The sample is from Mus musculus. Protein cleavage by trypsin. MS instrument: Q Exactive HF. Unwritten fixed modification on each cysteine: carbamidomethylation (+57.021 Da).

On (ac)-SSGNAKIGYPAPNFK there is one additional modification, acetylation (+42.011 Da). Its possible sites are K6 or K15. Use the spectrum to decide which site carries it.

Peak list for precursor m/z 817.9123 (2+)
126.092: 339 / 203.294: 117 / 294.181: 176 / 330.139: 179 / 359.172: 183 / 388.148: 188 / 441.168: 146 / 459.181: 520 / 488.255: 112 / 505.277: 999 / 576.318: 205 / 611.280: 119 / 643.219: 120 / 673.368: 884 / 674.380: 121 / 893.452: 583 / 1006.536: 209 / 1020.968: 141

Fits K6, not K15: y4 at 505.277, y6 at 673.368 and y8 at 893.452. The site is K6: (ac)-SSGNAK(ac)IGYPAPNFK.

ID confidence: firm, 99%
Assignments: 294.18 is y2, 505.28 is y4, 576.32 is y5, 673.37 is y6, 893.45 is y8, 1006.54 is y9, 388.15 is b4, 459.18 is b5, 488.26 is y4-NH3, 441.17 is b5-H2O, 611.28 is b6-H2O, 330.14 is SGNA internal, 359.17 is PNF internal, 126.09 is imm(K(ac)-NH3)